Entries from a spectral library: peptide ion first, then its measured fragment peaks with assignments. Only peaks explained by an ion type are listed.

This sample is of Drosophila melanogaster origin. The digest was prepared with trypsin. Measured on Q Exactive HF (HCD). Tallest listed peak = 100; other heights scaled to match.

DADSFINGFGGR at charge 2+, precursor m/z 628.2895
120.081 [42] <F immonium> / 159.077 [65] <a2> / 175.119 [17] <y1> / 187.071 [57] <b2> / 203.066 [12] <int DS> / 235.108 [9] <int SF> /
289.161 [17] <y3> / 302.099 [26] <b3> / 371.119 [25] <b4-H2O> / 389.130 [13] <b4> / 436.229 [10] <y4> / 493.253 [41] <y5> /
518.192 [10] <b5-H2O> / 590.269 [12] <y6-NH3> / 607.295 [95] <y6> / 703.350 [10] <y7-NH3> / 720.379 [100] <y7> / 867.447 [39] <y8> /
954.477 [32] <y9> / 1069.497 [19] <y10>
Confidence in the match: 0.99

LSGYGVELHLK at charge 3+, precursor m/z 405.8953
86.097 [93] <L/I immonium> / 102.055 [3] <E immonium> / 110.072 [13] <H immonium> / 129.102 [15] <y1-H2O> / 130.086 [7] <y1-NH3> / 136.076 [100] <Y immonium> /
147.113 [9] <y1> / 173.128 [19] <a2> / 193.097 [39] <int GY-CO> / 201.123 [9] <b2> / 221.092 [12] <int GY> / 223.155 [4] <int LH-CO> /
251.150 [16] <int LH> / 260.197 [5] <y2> / 278.112 [6] <int GYG> / 380.191 [10] <int ELH> / 397.256 [15] <y3> / 479.771 [6] <y8++> /
508.284 [3] <y9++> / 510.340 [11] <y4> / 621.367 [8] <y5-H2O> / 639.382 [24] <y5> / 738.451 [8] <y6> / 795.474 [42] <y7>
Confidence in the match: 0.99

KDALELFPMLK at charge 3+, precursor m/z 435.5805
102.056 [6] <E immonium> / 120.081 [100] <F immonium> / 129.102 [13] <y1-H2O> / 130.086 [3] <y1-NH3> / 147.113 [9] <y1> / 185.128 [1] <int AL> /
201.106 [12] <int PM-CO> / 217.135 [3] <int FP-CO> / 229.101 [23] <int PM> / 242.186 [3] <y2-H2O> / 244.130 [8] <b2> / 244.650 [7] <y4++> /
245.128 [2] <int FP> / 260.197 [20] <y2> / 314.171 [2] <int ALE> / 315.166 [4] <b3> / 342.185 [10] <int PML> / 391.238 [9] <y3> /
400.255 [1] <a4> / 428.252 [8] <b4> / 488.290 [43] <y4> / 529.297 [1] <a5> / 539.282 [6] <b5-H2O> / 557.294 [17] <b5> /
635.356 [6] <y5> / 642.383 [5] <a6> / 652.367 [3] <b6-H2O> / 670.378 [15] <b6>
Confidence in the match: 0.99

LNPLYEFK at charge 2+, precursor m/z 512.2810
84.082 [7] <K-NH3 immonium> / 86.097 [100] <L/I immonium> / 120.081 [8] <F immonium> / 129.103 [11] <y1-H2O> / 130.087 [5] <y1-NH3> / 136.076 [85] <Y immonium> /
147.113 [12] <y1> / 183.150 [20] <int PL-CO> / 200.140 [7] <a2> / 211.109 [22] <b2-NH3> / 211.144 [13] <int PL> / 228.135 [20] <b2> /
293.114 [7] <int YE> / 294.182 [19] <y2> / 374.210 [8] <int PLY> / 398.717 [15] <y6++> / 405.215 [7] <y3-H2O> / 423.225 [5] <y3> /
503.253 [16] <int PLYE> / 586.289 [19] <y4> / 699.374 [9] <y5> / 796.427 [28] <y6>
Confidence in the match: 0.99